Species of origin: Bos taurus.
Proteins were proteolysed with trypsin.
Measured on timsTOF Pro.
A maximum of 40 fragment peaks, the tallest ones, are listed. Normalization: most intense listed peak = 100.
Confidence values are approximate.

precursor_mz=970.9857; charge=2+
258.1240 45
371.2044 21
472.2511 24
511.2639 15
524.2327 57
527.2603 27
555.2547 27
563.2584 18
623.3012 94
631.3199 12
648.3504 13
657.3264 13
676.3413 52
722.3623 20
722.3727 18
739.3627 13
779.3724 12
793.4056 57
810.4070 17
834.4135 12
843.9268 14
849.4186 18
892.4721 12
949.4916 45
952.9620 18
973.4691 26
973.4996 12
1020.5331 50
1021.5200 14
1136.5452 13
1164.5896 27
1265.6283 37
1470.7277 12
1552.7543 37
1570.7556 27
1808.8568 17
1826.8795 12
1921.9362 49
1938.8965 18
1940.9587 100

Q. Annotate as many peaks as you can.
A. 524.2327 -> y4, 623.3012 -> y5 +V, 722.3727 -> y6 +V, 793.4056 -> y7 +A, 892.4721 -> y8 +V, 949.4916 -> y9 +G, 1020.5331 -> y10 +A, 1164.5896 -> y12 +GS, 1265.6283 -> y13 +T, 1570.7556 -> y16 +TGF, 258.1240 -> b2 +AW, 371.2044 -> b3 +I, 472.2511 -> b4 +T, 676.3413 -> b6 +GF, 834.4135 -> b8 +TG, 1552.7543 -> y16-H2O, 511.2639 -> b5-H2O, 1940.9587 -> precursor

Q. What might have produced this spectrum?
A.
  AWITGFTGSAGVAVVTM(+15.99)EK - 99%

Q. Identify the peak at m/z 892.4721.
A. The ion y8 gives the peak at m/z 892.4721; it corresponds to the last 8 residues (VAVVTMEK), charge 1+.